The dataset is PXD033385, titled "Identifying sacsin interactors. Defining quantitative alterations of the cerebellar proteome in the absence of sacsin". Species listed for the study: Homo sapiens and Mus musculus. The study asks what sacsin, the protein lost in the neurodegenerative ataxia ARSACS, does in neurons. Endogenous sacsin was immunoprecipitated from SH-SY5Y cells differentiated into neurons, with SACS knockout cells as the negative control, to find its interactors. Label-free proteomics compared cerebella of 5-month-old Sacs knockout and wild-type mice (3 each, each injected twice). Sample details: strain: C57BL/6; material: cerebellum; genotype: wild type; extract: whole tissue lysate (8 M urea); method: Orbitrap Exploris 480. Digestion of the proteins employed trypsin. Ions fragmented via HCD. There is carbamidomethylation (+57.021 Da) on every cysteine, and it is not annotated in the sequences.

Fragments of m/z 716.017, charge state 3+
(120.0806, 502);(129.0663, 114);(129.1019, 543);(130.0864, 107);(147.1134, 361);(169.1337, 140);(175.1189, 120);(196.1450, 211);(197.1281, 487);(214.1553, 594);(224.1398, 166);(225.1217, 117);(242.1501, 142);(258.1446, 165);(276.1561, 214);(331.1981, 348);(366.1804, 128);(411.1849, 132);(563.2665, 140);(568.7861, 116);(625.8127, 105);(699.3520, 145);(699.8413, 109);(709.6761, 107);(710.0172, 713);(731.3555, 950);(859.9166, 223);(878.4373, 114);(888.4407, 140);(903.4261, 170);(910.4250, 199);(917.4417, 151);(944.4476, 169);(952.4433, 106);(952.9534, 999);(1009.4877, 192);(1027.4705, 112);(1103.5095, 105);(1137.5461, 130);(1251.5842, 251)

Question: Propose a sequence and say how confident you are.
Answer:
1. QIADVERDVQNFPAATDEK: 99%

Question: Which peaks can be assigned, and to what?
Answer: 147.1134 [y(1)], 276.1561 [y(2)], 563.2665 [y(5)], 731.3555 [y(7)], 366.1804 [y(7)^2], 878.4373 [y(8)], 859.9166 [y(15)^2], 917.4417 [y(16)^2], 952.9534 [y(17)^2], 1009.4877 [y(18)^2], 242.1501 [b(2)], 129.1019 [y(1)-H2O], 130.0864 [y(1)-NH3], 258.1446 [y(2)-H2O], 1103.5095 [y(10)-NH3], 944.4476 [y(17)-NH3^2], 224.1398 [b(2)-H2O], 225.1217 [b(2)-NH3], 411.1849 [b(4)-NH3], 910.4250 [b(8)-NH3], 1137.5461 [b(10)-NH3], 568.7861 [b(10)-H2O^2], 1251.5842 [b(11)-NH3], 625.8127 [b(11)-H2O^2], 699.3520 [b(12)-H2O^2], 699.8413 [b(12)-NH3^2], 214.1553 [a(2)], 710.0172 [precursor-H2O^3], 120.0806 [immonium F]

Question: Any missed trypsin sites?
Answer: 1 missed: after R7.